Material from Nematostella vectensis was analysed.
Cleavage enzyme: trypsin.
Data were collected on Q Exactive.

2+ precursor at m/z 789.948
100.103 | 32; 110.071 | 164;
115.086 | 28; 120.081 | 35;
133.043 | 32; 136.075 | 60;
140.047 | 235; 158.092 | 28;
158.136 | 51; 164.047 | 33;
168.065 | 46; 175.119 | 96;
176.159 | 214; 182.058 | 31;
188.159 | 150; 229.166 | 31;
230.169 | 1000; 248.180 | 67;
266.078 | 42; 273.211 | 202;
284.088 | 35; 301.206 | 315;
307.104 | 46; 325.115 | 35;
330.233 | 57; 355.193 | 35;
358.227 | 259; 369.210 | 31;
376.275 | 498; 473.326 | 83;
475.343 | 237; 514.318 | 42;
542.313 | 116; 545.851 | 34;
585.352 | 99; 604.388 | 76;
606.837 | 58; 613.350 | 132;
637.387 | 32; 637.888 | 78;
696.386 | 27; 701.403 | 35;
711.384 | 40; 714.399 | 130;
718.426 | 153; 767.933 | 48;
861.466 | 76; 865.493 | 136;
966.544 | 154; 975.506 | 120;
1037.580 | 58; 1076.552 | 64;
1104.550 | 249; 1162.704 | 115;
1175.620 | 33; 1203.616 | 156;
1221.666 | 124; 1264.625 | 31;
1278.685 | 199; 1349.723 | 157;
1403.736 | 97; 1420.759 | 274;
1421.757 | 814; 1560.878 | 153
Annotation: 120.08 Imm-F, 230.17 intact tag, 273.21 a1, 301.21 b1, 330.23 a2, 358.23 b2, 376.28 y1, 475.34 y2, 514.32 a4, 542.31 b4, 585.35 a5, 604.39 y3, 613.35 b5, 696.39 b6-H2O, 701.40 y4-NH3, 714.40 b6, 718.43 y4, 861.47 b7, 865.49 y5, 966.54 y6, 975.51 b8, 1037.58 y7, 1076.55 a9, 1104.55 b9, 1175.62 a10, 1203.62 b10, 1221.67 y9, 1278.69 y10
Top candidate: (tmt)-AGPSATFNEVK(tmt), probability 0.99
Modified residues: a TMT 6/10/11-plex tag on the N-terminus and a TMT 6/10/11-plex tag on K11
Intensity explained: 57%
Backbone bonds with an ion: 9 of 10
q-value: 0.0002
From protein: TOG domain-containing protein (NEMVEDRAFT_v1g183698, A7RZB8)
Observed mass: 1577.881 Da